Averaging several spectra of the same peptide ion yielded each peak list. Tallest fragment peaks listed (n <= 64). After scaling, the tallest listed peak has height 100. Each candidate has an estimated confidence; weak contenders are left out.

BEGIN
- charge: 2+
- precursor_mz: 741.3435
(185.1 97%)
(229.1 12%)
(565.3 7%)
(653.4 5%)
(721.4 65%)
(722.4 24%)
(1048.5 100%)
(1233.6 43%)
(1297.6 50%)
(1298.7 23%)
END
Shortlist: {"AINAMEMNM(+15.99)EALK": "35%", "AINAM(+15.99)EMNMEALK": "15%", "AINAMEM(+15.99)NMEALK": "5%"}
The fragments leave the site open.
Peak labels, assuming the first:
721.4: y6
1297.6: y11
185.1: b2
722.4: y6+i
1298.7: y11+i

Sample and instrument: Material from Zea mays was analysed. The fragmentation method was HCD. Fragment masses are of low resolution, good to about 0.5 m/z.